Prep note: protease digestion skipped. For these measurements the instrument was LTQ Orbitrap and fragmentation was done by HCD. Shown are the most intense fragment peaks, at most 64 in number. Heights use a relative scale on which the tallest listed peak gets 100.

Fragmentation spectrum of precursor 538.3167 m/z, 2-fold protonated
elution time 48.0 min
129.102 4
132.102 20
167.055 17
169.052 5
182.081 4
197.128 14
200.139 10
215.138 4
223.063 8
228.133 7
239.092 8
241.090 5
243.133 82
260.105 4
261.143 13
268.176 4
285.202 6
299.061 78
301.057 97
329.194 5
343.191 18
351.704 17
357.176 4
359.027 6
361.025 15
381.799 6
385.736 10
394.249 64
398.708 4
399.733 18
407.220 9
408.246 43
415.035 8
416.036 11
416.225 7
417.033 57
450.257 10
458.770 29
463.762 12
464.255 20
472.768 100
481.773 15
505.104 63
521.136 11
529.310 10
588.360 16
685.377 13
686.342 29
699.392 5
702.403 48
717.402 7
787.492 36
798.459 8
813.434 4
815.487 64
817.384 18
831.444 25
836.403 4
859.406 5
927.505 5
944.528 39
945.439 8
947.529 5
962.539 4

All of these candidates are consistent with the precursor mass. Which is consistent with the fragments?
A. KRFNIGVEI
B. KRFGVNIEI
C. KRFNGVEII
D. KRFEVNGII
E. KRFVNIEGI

Answer: B
Matched b and y ions stand at 8 for A, 11 for B, 9 for C, 7 for D and 5 for E.

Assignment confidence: very high, 99%
Peak annotations: 472.768 b8^2, 243.133 y2-H2O, 815.487 b7, 702.403 b6, 408.246 b7^2, 944.528 b8, 787.492 a7, 464.255 b8-NH3^2, 132.102 y1, 343.191 b6-NH3^2, 399.733 b7-NH3^2, 351.704 b6^2, 588.360 b5, 685.377 b6-NH3, 261.143 y2, 463.762 b8-H2O^2, 529.310 prec-H2O^2, 200.139 internal-NI-CO, 798.459 b7-NH3, 228.133 internal-NI, 285.202 b2, 927.505 b8-NH3, 947.529 y8, 357.176 internal-NIE, 268.176 b2-NH3
Likely also present: ARTDLEMQI (2+), giving 329.194 b3, 686.342 b6, 817.384 b7, 945.439 b8